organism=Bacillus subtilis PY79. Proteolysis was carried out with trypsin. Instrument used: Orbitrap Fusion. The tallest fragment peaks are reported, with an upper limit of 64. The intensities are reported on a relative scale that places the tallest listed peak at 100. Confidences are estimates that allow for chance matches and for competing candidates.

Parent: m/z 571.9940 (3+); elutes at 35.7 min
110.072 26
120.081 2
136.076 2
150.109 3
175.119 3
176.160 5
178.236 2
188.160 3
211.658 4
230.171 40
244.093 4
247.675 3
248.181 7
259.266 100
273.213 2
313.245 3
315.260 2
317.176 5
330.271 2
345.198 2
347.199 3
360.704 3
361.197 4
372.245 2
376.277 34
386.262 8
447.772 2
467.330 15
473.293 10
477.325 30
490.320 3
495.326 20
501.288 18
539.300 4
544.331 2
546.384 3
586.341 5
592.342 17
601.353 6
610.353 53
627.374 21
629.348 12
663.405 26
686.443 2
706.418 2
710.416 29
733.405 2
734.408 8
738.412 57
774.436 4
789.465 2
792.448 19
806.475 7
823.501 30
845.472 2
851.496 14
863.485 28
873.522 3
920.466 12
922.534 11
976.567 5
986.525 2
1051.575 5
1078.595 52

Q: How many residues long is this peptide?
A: A total of 10 residues.

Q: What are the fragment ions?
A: y1 +K(+229.16) (376.277), y2 +T (477.325), y3 +W (663.405), y4 +E (792.448), y5 +A (863.485), y6 +I (976.567), b2 +HK(+229.16) (495.326), b3 +D (610.353), b4 +Q (738.412), b5 +I (851.496), b6 +A (922.534), b7 +E (1051.575), y4-H2O (774.436), y5-H2O (845.472), b3-H2O (592.342), b4-H2O++ (360.704), b4-NH3++ (361.197), a2 (467.330), a4 (710.416), a5 (823.501), int. DQ (244.093), int. K(+229.16)D (473.293), int. K(+229.16)DQ (601.353), imm. H (110.072), tag ion (230.171)

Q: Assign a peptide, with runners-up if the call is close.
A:
1) HK(+229.16)DQIAEWTK(+229.16)	99%

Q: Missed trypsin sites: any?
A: 1 missed: after K2.